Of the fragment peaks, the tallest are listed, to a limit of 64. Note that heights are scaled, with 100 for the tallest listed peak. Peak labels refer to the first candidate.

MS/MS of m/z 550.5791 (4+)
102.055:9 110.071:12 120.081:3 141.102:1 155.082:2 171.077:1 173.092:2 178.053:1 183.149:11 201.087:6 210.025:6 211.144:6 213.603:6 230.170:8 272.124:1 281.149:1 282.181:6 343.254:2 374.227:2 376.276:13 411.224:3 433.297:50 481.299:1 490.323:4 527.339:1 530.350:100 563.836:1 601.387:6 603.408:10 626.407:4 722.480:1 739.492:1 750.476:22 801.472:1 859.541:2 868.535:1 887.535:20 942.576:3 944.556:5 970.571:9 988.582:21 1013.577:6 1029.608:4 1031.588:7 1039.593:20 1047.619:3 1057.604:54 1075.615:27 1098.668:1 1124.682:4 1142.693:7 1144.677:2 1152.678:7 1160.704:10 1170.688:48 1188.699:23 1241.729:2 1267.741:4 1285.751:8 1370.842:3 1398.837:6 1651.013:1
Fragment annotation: immonium E (102.055) | immonium H (110.071) | immonium F (120.081) | internal PG (155.082) | internal AE-CO (173.092) | internal LP-CO (183.149) | internal AE (201.087) | internal LP (211.144) | cleaved tag (230.170) | internal AEA (272.124) | internal PIA (282.181) | b1 (343.254) | y1 (376.276) | internal PIAE (411.224) | y2 (433.297) | b2 (490.323) | y3 (530.350) | y4 (601.387) | b3 (603.408) | a4 (722.480) | b4 (750.476) | y6 (801.472) | a5 (859.541) | b5 (887.535) | b6-H2O (970.571) | b6 (988.582) | a7 (1047.619) | b7-H2O (1057.604) | b7 (1075.615) | y9 (1124.682) | a8 (1160.704) | b8-H2O (1170.688) | b8 (1188.699) | b9-H2O (1267.741) | b9 (1285.751) | a10 (1370.842) | b10 (1398.837)
Candidates, best first:
- [+229.1629]-LFLFHTSLPIAEAPGK[+229.1629] (99%)
Formula: C100[13C]8H169N21[15N]2O25; Calculated mass: 2198.2869 Da; Share of listed intensity explained: 84%; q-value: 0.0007; Species: Homo sapiens; Neutral mass: 2198.287 Da

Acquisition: The biological source of the sample is Homo sapiens. Recorded for this sample: material: esophageal biopsy; multiplexed: Barrett's esophagus, paired adjacent normal and non-Barrett's control biopsies. The proteins were cleaved with trypsin. The instrument in this experiment was Q Exactive HF-X. Fragments with a clear isotope pattern were recalculated as singly charged ions.